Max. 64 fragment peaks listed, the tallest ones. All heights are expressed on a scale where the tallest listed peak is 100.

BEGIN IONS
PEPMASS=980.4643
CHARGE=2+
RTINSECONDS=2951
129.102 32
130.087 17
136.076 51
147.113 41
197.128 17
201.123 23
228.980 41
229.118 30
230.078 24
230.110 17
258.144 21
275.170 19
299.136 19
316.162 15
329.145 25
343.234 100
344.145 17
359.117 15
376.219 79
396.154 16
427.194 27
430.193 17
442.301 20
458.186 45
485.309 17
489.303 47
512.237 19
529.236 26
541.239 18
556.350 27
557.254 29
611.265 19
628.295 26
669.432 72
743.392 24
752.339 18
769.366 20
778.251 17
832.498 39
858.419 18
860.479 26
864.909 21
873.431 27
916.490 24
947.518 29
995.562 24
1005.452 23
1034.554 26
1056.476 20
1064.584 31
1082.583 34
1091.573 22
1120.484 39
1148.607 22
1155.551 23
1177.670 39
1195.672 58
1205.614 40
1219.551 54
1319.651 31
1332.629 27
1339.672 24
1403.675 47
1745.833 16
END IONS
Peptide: VEDNVAIVDM[+15.9949]N[+0.9840]GDEVPVK [almost certain]
Chemical formula: C82H134N20O33S; Theoretical neutral mass: 1958.9143 Da; Precursor error: -0.1 ppm; Intensity explained: 40%; Backbone bonds with an ion: 13 of 17; Measured neutral mass: 1958.914 Da; Order not shown by the fragments: V1-E2, G12-E14, P16-V17
Identified fragments: 147.113 y1; 343.234 y3; 442.301 y4; 743.392 y7; 858.419 y8; 1005.452 y9; 1120.484 y10; 1219.551 y11; 1332.629 y12; 1403.675 y13; 229.118 b2; 344.145 b3; 458.186 b4; 557.254 b5; 628.295 b6; 129.102 y1-H2O; 130.087 y1-NH3; 1056.476 y10-CH4SO; 1155.551 y11-CH4SO; 1339.672 y13-CH4SO; 611.265 b6-NH3; 201.123 a2; 430.193 a4; 329.145 DNV internal; 359.117 EDN internal

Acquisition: Digestion was done with trypsin. Fragment spectra were generated by HCD and measured on Orbitrap Exploris 480.